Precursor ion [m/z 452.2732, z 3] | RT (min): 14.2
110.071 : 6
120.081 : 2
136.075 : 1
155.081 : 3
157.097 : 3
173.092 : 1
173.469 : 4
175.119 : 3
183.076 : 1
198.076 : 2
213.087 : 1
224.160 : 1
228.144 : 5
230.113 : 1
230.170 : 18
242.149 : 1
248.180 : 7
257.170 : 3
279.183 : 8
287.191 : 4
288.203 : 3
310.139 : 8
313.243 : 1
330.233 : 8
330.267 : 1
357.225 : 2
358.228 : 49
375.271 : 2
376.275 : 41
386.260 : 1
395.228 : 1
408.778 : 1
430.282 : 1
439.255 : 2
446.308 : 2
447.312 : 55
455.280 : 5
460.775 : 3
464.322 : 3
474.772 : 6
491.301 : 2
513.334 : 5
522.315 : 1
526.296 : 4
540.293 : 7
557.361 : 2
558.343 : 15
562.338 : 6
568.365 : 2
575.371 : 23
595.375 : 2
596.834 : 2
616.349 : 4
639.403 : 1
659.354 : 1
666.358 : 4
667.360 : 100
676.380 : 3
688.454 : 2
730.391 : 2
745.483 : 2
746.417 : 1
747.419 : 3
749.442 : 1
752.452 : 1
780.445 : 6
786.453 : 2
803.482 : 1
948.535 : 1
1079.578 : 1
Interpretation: [+229.1629]-GAPPDIQAK[+229.1629]
Reliability: 0.99
Molecular formula: C55[13C]8H105N13[15N]2O17 | Matched intensity: 72% | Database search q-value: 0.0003 | Organism: Chaetomium thermophilum | Precursor neutral mass: 1353.798 Da | Order taken from the database: none
Identified fragments: y1+ +K[+229.1629] at 376.275, y2+ +A at 447.312, y2++ at 224.160, y3+ +Q at 575.371, y4+ +I at 688.454, y5+ +D at 803.482, b1+ +[+229.1629]-G at 287.191, b2+ +A at 358.228, b3+ +P at 455.280, b5+ +PD at 667.360, b6+ +I at 780.445, y2-NH3+ at 430.282, y3-H2O+ at 557.361, y3-NH3+ at 558.343, y5-NH3+ at 786.453, a2+ at 330.233, a6+ at 752.452, internal PD at 213.087, internal IQ at 242.149, internal PPD at 310.139, intact tag at 230.170

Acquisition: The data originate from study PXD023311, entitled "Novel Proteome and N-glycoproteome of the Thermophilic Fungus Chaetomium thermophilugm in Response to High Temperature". The sample was taken from Thermochaetoides thermophila. Experimental condition: strain: CGMCC 3.17990; material: mycelium; medium: CCM medium; time: 3 days growth; temperature: 30, 50 and 55 °C mixed in one TMT set; fraction: 1. Proteolysis: trypsin. The fragmentation method was HCD, and the measurements were made on Q Exactive Plus.